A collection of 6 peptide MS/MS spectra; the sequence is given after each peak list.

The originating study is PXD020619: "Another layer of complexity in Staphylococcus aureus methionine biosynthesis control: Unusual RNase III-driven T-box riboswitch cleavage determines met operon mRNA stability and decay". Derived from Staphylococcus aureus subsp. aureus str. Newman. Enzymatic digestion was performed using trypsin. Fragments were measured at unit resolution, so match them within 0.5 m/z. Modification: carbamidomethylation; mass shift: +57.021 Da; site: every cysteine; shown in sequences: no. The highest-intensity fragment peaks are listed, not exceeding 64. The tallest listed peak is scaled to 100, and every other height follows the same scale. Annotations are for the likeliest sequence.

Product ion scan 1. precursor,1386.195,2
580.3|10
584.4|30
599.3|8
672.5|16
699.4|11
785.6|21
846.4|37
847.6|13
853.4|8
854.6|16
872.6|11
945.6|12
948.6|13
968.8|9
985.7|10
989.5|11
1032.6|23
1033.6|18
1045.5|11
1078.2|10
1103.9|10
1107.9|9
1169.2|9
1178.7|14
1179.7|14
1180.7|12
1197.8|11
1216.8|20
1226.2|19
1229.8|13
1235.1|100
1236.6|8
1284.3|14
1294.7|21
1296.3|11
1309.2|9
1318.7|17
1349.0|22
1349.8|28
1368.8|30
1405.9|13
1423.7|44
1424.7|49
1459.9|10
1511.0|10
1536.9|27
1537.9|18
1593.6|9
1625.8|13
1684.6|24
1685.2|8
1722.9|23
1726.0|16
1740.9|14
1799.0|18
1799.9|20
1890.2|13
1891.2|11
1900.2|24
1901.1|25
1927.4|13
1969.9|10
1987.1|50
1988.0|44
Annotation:
| m/z | ion |
|---|---|
| 584.4 | y5+ |
| 699.4 | y6+ +D |
| 846.4 | y7+ +F |
| 945.6 | y8+ +V |
| 1032.6 | y9+ +S |
| 1179.7 | y10+ +F |
| 1294.7 | y11+ +D |
| 1423.7 | y12+ +E |
| 1536.9 | y13+ +I |
| 1799.0 | y15+ +DF |
| 1900.2 | y16+ +T |
| 1987.1 | y17+ +S |
| 1235.1 | y22++ |
| 1284.3 | y23++ +V |
| 672.5 | b7+ |
| 785.6 | b8+ +I |
| 872.6 | b9+ +S |
| 854.6 | b9-H2O+ |
| 1459.9 | b14-H2O+ |
| 847.6 | y7+ isotope |
| 1033.6 | y9+ isotope |
| 1180.7 | y10+ isotope |
| 1424.7 | y12+ isotope |
| 1537.9 | y13+ isotope |
| 1799.9 | y15+ isotope |
| 1901.1 | y16+ isotope |
| 1988.0 | y17+ isotope |
Sequences that fit:
1) GFVPASLISTDFIEDFSVFDGQTIR[Label:13C(6)15N(4)] (99%)

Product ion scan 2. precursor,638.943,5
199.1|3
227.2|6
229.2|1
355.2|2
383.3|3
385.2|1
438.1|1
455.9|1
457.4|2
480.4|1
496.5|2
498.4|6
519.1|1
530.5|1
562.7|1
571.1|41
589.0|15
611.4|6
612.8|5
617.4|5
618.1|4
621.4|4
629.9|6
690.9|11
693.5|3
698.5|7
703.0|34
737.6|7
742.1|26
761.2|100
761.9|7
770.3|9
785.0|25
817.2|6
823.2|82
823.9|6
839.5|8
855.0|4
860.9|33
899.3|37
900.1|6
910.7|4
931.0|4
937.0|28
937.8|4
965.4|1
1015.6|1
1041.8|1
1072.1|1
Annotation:
| m/z | ion |
|---|---|
| 690.9 | y17+++ |
| 761.2 | y19+++ +PI |
| 785.0 | y20+++ +A |
| 823.2 | y21+++ +D |
| 860.9 | y22+++ +I |
| 899.3 | y23+++ +D |
| 937.0 | y24+++ +L |
| 227.2 | b2+ +II |
| 383.3 | b4+ +GV |
| 611.4 | b6+ +LD |
| 839.5 | b8+ +ID |
| 910.7 | b9+ +A |
| 199.1 | a2+ |
Sequences that fit:
1) IIGVLDIDAPITDR[Label:13C(6)15N(4)]FDDNDK[Label:13C(6)15N(2)]EHLEAIVK[Label:13C(6)15N(2)] (90%)

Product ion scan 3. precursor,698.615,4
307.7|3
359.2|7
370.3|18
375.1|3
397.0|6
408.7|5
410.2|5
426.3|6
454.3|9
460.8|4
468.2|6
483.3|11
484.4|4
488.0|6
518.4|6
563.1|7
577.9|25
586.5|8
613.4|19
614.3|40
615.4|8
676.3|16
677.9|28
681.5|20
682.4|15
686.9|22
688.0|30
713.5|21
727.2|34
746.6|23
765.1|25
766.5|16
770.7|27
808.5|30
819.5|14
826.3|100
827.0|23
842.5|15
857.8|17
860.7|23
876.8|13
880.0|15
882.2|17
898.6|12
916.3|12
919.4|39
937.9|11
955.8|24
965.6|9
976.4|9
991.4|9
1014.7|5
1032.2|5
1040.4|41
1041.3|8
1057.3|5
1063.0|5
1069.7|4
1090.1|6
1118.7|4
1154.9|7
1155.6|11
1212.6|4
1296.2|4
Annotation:
| m/z | ion |
|---|---|
| 370.3 | y3+ +SQK[Label:13C(6)15N(2)] |
| 483.3 | y4+ +L |
| 614.3 | y5+ +M |
| 307.7 | y5++ |
| 713.5 | y6+ +V |
| 955.8 | y8+ +NQ |
| 410.2 | b7++ |
| 577.9 | b10++ +SFT |
| 676.3 | b12++ +PV |
| 826.3 | b15++ +GGW |
| 919.4 | b16++ +W |
| 613.4 | b16+++ |
| 976.4 | b17++ +N |
| 1040.4 | b18++ +Q |
| 808.5 | b21+++ +VML |
| 880.0 | b23+++ +SQ |
| 770.7 | b20+++ or y13++ |
| 819.5 | b7+ or y14++ |
| 615.4 | y5+ isotope |
Sequences that fit:
1) IDK[Label:13C(6)15N(2)]HGFISFTPVGGWWNQVMLSQK[Label:13C(6)15N(2)] (99%)

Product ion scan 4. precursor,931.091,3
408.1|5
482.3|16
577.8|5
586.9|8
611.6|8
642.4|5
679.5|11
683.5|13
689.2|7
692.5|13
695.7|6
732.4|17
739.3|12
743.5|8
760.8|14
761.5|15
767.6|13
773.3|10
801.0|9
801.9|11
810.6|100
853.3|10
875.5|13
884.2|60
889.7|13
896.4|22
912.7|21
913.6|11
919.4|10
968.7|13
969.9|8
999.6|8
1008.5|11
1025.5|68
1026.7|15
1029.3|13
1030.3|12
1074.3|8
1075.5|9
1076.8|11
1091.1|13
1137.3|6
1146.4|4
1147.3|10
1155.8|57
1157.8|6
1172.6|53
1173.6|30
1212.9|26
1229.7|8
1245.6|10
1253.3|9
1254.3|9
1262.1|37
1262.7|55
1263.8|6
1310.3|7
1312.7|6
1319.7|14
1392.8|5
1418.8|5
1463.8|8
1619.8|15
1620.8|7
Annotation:
| m/z | ion |
|---|---|
| 482.3 | y4+ |
| 611.6 | y5+ +E |
| 739.3 | y7+ +GA |
| 968.7 | y9+ +DN |
| 1025.5 | y10+ +G |
| 1172.6 | y11+ +F |
| 586.9 | y11++ |
| 1229.7 | b10+ |
| 1392.8 | b11+ +Y |
| 1463.8 | b12+ +A |
| 732.4 | b12++ |
| 760.8 | b13++ +G |
| 1619.8 | b14+ +V |
| 810.6 | b14++ |
| 884.2 | b15++ +F |
| 912.7 | b16++ +G |
| 969.9 | b17++ +D |
| 1091.1 | b20++ +NGA |
| 1155.8 | b21++ +E |
| 1212.9 | b22++ +N |
| 1262.1 | b23++ +V |
| 1008.5 | y10-NH3+ |
| 1074.3 | y20-H2O++ |
| 1253.3 | b23-H2O++ |
| 1310.3 | b24-H2O++ |
| 853.3 | y8+ or b7-H2O+ |
| 1173.6 | y11+ isotope |
| 1620.8 | b14+ isotope |
Sequences that fit:
1) VYR[Label:13C(6)15N(4)]PTDENDEYAGVFGDNGAENVNK[Label:13C(6)15N(2)] (99%)

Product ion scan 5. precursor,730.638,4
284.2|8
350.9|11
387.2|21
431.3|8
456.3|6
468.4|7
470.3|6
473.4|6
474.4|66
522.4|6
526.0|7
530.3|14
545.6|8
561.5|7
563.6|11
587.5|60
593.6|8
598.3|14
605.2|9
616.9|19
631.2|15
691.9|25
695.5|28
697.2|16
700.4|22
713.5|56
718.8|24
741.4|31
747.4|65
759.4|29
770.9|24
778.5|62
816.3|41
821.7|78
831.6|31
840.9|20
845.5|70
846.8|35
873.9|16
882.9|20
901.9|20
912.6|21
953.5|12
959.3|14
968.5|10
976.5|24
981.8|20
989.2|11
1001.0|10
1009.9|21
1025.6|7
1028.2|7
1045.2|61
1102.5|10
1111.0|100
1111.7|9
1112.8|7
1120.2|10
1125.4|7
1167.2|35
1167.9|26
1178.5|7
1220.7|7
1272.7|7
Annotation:
| m/z | ion |
|---|---|
| 387.2 | y3+ +MAR[Label:13C(6)15N(4)] |
| 474.4 | y4+ +S |
| 587.5 | y5+ +L |
| 700.4 | y6+ +L |
| 350.9 | y6++ |
| 831.6 | y7+ +M |
| 691.9 | y12++ |
| 821.7 | y15++ +SAT |
| 1120.2 | y21++ |
| 747.4 | y21+++ |
| 770.9 | y22+++ +A |
| 846.8 | y24+++ +IN |
| 284.2 | b3+ +GIL |
| 778.5 | b8+ |
| 718.8 | b15++ |
| 953.5 | b19++ |
| 1009.9 | b20++ +L |
| 1045.2 | b21++ +A |
| 1111.0 | b22++ +M |
| 1167.2 | b23++ +L |
| 456.3 | y4-H2O+ |
| 468.4 | a5+ |
Sequences that fit:
1) GILVINAPDGNTISATEHTLAMLLSMAR[Label:13C(6)15N(4)] (99%)

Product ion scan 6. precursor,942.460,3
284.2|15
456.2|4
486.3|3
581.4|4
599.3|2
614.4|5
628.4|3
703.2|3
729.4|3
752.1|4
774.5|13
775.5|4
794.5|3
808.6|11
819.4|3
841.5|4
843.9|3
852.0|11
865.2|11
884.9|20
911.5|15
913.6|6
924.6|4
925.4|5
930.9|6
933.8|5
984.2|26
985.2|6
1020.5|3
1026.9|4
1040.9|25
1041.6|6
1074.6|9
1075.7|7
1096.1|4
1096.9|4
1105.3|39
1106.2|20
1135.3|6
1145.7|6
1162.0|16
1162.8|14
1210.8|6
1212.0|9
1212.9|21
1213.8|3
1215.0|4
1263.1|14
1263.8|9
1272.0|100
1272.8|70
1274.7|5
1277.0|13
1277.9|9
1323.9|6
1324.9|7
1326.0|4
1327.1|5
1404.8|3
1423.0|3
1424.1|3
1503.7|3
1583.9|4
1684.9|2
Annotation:
| m/z | ion |
|---|---|
| 284.2 | y2+ +VR[Label:13C(6)15N(4)] |
| 614.4 | y6+ |
| 774.5 | y7+ +C |
| 911.5 | y8+ +H |
| 1074.6 | y9+ +Y |
| 1145.7 | y10+ +A |
| 1274.7 | y11+ +E |
| 752.1 | y13++ +VE |
| 865.2 | y15++ +LI |
| 933.8 | y16++ +H |
| 984.2 | y17++ +T |
| 1040.9 | y18++ +L |
| 1105.3 | y19++ +E |
| 1212.0 | y21++ +TL |
| 1277.0 | y22++ +E |
| 884.9 | y23+++ +V |
| 1210.8 | b11+ |
| 1323.9 | b12+ +I |
| 1423.0 | b13+ +V |
| 1026.9 | b18++ |
| 1135.3 | b20++ +CG |
| 1272.0 | b23++ +ASD |
| 924.6 | y16-H2O++ |
| 1096.1 | y19-H2O++ |
| 1404.8 | b13-H2O+ |
| 808.6 | y14++ or y21+++ |
| 1162.0 | y20++ or b21-H2O++ |
| 1263.1 | b23-H2O++ or b23-NH3++ |
| 775.5 | y7+ isotope |
| 1075.7 | y9+ isotope |
| 1424.1 | b13+ isotope |
Sequences that fit:
1) SSVETLELTHLIVEEAYHCGASDVR[Label:13C(6)15N(4)] (99%)